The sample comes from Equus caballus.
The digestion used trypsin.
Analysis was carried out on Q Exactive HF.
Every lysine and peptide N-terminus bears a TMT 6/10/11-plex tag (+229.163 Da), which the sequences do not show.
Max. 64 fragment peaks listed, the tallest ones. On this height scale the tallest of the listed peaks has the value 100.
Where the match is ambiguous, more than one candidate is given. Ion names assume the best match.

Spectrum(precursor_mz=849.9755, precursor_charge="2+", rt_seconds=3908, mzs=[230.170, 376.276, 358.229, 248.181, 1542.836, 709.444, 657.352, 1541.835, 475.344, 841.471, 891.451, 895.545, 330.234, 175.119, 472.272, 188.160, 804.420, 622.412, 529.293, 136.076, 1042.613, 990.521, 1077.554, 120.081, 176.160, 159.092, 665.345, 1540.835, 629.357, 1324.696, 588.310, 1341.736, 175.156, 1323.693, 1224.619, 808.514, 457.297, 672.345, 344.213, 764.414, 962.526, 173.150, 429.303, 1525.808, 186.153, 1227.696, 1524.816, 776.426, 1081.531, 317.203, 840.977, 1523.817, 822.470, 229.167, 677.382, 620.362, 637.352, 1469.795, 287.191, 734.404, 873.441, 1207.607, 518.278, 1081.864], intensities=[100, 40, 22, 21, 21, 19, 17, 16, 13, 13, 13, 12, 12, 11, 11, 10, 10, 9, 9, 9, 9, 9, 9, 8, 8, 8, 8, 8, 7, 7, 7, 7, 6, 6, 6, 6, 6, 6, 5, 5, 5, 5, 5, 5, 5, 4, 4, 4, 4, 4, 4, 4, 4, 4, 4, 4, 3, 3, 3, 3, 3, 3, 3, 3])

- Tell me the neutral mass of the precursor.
  Neutral mass: 1697.936 Da; formula: (m/z − 1.00728) × 2.

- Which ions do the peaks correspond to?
  376.276: y1
475.344: y2
622.412: y3
709.444: y4
808.514: y5
895.545: y6
1042.613: y7
1227.696: y9
1341.736: y10
358.229: b1
472.272: b2
529.293: b3
657.352: b4
804.420: b5
891.451: b6
990.521: b7
1077.554: b8
1224.619: b9
1323.693: b10
873.441: b6-H2O
330.234: a1
629.357: a4
776.426: a5
962.526: a7
840.977: p-H2O(2+)
841.471: p-NH3(2+)
120.081: immonium F
230.170: intact tag
1324.696: b10+i

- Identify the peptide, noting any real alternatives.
  QNGQFSVSFVK 99%